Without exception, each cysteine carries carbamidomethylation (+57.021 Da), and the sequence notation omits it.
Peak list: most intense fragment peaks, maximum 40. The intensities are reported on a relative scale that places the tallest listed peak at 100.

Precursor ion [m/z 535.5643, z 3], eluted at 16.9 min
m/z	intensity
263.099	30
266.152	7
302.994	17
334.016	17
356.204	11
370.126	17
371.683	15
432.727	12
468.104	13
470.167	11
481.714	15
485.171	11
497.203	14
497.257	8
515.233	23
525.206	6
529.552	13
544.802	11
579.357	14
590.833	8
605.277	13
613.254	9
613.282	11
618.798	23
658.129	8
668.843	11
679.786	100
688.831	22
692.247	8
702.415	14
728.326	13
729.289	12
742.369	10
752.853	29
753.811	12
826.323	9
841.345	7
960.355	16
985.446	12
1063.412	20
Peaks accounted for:
| m/z | ion |
|---|---|
| 515.233 | y4+ |
| 742.369 | y6+ |
| 371.683 | y6++ |
| 985.446 | y8+ |
| 679.786 | y11++ |
| 613.254 | y10-H2O++ |
| 960.355 | b8-NH3+ |
Candidate: VFDEEENNICAHK
How sure: fairly high
Could also be: none close
Modified residues: only the fixed ones | Chemical formula: C67H101N19O25S | Error: -14.1 ppm | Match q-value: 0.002

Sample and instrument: Proteins were digested with trypsin.